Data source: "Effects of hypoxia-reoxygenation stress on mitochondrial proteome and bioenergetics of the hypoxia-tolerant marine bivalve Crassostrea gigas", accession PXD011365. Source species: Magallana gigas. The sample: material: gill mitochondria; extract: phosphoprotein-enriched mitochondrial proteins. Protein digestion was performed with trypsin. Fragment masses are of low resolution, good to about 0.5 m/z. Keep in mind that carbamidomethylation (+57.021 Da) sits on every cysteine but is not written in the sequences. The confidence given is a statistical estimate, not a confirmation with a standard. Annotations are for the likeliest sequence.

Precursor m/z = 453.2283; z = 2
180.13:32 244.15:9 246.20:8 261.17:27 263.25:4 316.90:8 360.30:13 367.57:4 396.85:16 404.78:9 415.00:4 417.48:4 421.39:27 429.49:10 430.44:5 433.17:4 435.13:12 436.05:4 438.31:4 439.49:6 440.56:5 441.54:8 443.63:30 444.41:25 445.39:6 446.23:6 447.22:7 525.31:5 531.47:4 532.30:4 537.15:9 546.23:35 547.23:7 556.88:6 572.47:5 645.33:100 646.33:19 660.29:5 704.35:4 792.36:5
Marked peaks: 246.20 (y2); 546.23 (y5); 645.33 (y6); 792.36 (y7); 396.85 (y7 2+); 261.17 (b2); 360.30 (b3); 660.29 (b6); 244.15 (b2-NH3); 547.23 (y5 13C); 646.33 (y6 13C)
Candidates, best first:
* IM(ox)VGNEAR: confident, 99%
Modified residues: oxidation on M2
Molecular formula: C36H64N12O13S
Monoisotopic mass: 904.4437 Da
Neutral mass: 904.442 Da
Residues whose order the peaks leave open: G4-E6, A7-R8